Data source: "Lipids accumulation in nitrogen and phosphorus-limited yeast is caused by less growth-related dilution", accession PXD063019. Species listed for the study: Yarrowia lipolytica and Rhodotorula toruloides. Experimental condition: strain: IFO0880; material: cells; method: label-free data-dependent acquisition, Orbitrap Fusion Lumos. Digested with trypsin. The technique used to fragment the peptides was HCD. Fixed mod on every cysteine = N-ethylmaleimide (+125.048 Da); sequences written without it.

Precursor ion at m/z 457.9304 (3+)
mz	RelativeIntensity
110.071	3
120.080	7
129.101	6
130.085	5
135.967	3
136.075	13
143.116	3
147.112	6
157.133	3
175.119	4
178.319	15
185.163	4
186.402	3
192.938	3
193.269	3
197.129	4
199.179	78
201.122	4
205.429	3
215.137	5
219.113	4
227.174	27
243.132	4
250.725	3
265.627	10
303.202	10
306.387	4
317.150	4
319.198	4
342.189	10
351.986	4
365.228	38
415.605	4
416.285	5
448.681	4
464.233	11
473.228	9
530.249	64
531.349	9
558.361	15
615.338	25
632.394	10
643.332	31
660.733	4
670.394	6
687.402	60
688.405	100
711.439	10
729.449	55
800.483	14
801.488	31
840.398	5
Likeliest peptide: RGQMGIPTVLTAK - 0.99
Theoretical neutral mass: 1370.7704 Da; Cleavages seen: 8 of 12; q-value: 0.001; Stretches of unproven order: R1-Q3, V9-L10, T11-A12
Fragment assignments:
- 147.112: y1
- 319.198: y3
- 531.349: y5
- 632.394: y6
- 729.449: y7
- 365.228: y7 2+
- 342.189: b3
- 473.228: b4
- 530.249: b5
- 265.627: b5 2+
- 643.332: b6
- 129.101: y1-H2O
- 130.085: y1-NH3
- 201.122: y2-NH3
- 711.439: y7-H2O
- 615.338: a6